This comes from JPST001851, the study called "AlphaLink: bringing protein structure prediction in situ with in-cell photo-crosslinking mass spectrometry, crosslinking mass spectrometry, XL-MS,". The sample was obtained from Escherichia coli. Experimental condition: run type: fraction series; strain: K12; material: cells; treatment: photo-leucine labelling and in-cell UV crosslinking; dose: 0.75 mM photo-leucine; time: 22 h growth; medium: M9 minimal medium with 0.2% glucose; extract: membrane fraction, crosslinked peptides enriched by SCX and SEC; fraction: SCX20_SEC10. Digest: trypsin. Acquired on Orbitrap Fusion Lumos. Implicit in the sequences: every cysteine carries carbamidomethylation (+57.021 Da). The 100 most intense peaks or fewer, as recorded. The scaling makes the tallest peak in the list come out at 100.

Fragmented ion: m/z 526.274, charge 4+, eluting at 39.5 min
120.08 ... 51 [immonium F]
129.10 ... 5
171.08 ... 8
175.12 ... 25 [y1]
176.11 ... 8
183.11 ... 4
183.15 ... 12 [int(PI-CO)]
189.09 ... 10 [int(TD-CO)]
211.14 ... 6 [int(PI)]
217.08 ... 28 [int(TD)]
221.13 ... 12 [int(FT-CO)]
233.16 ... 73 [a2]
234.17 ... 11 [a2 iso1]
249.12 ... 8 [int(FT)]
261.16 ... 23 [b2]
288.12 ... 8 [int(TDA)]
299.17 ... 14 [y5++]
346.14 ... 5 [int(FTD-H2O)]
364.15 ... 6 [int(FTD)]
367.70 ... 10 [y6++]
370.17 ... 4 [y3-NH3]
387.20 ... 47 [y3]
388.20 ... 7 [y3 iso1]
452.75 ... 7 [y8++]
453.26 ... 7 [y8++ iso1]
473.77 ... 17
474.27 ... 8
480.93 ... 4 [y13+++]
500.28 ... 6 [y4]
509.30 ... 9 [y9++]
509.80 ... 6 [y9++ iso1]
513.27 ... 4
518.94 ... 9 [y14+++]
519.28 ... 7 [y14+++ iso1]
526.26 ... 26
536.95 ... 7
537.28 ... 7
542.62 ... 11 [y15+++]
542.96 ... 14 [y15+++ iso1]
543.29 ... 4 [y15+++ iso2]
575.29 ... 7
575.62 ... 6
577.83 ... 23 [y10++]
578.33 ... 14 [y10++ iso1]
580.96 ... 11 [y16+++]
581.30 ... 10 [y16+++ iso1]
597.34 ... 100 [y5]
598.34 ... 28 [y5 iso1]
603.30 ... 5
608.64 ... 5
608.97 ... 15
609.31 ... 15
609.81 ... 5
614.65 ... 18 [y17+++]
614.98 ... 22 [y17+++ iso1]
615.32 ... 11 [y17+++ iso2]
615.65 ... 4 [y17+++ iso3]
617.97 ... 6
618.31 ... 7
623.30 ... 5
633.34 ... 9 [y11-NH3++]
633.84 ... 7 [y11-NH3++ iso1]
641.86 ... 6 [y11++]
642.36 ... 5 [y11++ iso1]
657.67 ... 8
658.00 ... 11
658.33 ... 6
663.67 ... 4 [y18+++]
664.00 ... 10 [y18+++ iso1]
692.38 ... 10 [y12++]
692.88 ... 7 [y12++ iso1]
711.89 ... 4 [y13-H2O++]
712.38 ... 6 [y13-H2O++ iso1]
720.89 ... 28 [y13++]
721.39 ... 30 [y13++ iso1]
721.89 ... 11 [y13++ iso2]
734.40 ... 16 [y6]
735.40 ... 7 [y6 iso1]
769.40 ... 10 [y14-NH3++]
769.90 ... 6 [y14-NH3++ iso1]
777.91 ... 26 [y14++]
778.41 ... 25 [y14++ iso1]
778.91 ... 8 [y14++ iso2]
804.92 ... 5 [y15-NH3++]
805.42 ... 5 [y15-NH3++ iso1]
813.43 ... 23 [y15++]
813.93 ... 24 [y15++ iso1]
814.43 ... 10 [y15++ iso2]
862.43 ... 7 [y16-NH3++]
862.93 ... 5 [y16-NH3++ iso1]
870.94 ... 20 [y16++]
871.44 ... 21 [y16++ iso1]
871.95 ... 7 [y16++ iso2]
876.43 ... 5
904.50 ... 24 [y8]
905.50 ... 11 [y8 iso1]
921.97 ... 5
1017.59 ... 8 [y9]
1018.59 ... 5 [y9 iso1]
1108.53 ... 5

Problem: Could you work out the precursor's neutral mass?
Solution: (m/z − 1.00728) × 4 = 2101.067 Da.

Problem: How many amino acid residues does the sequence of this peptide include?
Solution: Residue count: 19.

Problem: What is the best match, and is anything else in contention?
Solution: IFTDANGTQHIGLHPIPDR
Match probability: 0.99

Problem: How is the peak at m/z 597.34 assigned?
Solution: You are looking at y5 at m/z 597.34, which corresponds to the last 5 residues (PIPDR), charge 1+.